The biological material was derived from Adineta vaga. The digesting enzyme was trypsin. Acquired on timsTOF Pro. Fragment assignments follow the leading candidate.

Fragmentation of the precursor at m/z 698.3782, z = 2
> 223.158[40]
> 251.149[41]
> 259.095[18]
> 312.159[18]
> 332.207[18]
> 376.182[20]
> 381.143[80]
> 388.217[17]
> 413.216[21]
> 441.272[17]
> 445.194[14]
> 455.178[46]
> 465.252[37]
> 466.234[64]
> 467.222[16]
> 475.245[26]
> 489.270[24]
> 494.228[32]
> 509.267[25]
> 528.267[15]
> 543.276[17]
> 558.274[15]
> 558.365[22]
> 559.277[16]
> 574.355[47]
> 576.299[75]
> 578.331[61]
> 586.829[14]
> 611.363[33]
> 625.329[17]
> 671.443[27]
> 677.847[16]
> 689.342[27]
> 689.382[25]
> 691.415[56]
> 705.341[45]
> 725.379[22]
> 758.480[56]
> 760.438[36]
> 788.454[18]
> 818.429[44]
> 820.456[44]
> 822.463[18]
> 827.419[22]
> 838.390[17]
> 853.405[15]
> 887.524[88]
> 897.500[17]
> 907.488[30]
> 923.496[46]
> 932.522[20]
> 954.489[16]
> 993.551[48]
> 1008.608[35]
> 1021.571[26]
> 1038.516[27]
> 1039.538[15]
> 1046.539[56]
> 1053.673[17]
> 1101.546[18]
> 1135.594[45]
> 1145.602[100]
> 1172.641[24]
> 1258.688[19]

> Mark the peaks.
y3 +DNK at 376.182, y4 +L at 489.270, y5 +S at 576.299, y6 +E at 705.341, y7 +I at 818.429, y9 +DL at 1046.539, y10 +V at 1145.602, y11 +I at 1258.688, b2 +HI at 251.149, b5 +VDL at 578.331, b6 +I at 691.415, b7 +E at 820.456, b8 +S at 907.488, b10 +LD at 1135.594, b11^2 +N at 625.329, y5-NH3 at 559.277, b3-H2O at 332.207, a2 at 223.158, int. IVDL at 441.272, int. ESLD at 445.194

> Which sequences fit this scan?
HIVDLIESLDNK
Est. probability: 99%

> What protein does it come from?
Structural maintenance of chromosomes protein (XAT740_LOCUS9091, A0A814AZ98, Adineta ricciae), residues 1028 to 1039 (not unique: other genes encoding it, 14).

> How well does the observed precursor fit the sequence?
The theoretical value, m/z 698.3775, yields a relative error of +0.9 ppm.